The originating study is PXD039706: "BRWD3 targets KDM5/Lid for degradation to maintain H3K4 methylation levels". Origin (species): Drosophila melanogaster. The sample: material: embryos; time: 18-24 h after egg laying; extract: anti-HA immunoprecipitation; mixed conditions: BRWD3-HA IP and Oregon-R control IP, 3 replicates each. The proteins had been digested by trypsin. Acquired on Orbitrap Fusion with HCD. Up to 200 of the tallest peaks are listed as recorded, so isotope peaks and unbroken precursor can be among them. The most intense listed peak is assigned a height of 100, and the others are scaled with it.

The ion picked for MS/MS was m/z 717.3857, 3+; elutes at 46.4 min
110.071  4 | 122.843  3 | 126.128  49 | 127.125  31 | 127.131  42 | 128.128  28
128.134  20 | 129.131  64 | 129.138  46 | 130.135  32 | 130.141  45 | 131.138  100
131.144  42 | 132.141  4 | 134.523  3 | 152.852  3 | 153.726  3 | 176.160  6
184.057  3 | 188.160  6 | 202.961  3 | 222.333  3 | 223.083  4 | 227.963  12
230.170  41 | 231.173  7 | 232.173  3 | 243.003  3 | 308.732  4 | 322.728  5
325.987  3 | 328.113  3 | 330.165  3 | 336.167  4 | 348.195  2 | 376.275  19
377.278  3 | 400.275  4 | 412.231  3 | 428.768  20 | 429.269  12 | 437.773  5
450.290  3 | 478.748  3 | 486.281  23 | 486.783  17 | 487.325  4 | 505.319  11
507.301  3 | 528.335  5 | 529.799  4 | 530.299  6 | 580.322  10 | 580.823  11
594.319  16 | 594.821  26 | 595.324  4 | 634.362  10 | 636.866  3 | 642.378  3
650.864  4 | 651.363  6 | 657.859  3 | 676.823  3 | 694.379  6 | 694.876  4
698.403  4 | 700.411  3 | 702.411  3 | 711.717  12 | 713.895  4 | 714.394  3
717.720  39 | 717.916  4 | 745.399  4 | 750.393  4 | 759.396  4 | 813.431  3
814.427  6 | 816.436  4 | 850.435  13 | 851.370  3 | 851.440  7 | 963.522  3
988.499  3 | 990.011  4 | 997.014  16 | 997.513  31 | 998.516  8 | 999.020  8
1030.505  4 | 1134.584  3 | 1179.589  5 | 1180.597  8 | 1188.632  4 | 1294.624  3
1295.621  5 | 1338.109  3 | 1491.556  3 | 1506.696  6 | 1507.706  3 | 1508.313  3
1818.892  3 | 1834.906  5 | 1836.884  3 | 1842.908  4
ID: [TMT6plex]-GK[TMT6plex]PDDSELSEEEK[TMT6plex]
Estimated confidence: 0.99
Modifications: a TMT 6/10/11-plex tag on the N-terminus, a TMT 6/10/11-plex tag on K2 and a TMT 6/10/11-plex tag on K13
Chemical formula: C83[13C]12H155N18[15N]3O34
Calculated monoisotopic mass: 2149.1359 Da
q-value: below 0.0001
Species: Drosophila melanogaster
Residues the ladder does not order: G1-K2, P3-D4
Explained peaks: [(376.275, "y1"), (505.319, "y2"), (634.362, "y3"), (850.435, "y5"), (963.522, "y6"), (1179.589, "y8"), (1294.624, "y9"), (1506.696, "y11"), (322.728, "b2 2+"), (428.768, "b4 2+"), (486.281, "b5 2+"), (529.799, "b6 2+"), (594.319, "b7 2+"), (650.864, "b8 2+"), (694.379, "b9 2+"), (745.399, "y4-H2O"), (750.393, "b10-NH3 2+"), (711.717, "parent-NH3 3+"), (328.113, "int(PDD)"), (330.165, "int(SEL)"), (230.170, "cleaved tag"), (126.128, "reporter ion"), (127.125, "reporter ion"), (127.131, "reporter ion"), (128.128, "reporter ion"), (128.134, "reporter ion"), (129.131, "reporter ion"), (129.138, "reporter ion"), (130.135, "reporter ion"), (130.141, "reporter ion"), (131.138, "reporter ion"), (131.144, "reporter ion"), (132.141, "reporter ion iso1"), (231.173, "cleaved tag iso1"), (377.278, "y1 iso1"), (429.269, "b4 2+ iso1"), (486.783, "b5 2+ iso1"), (694.876, "b9 2+ iso1"), (851.440, "y5 iso1"), (1180.597, "y8 iso1"), (1295.621, "y9 iso1"), (1507.706, "y11 iso1")]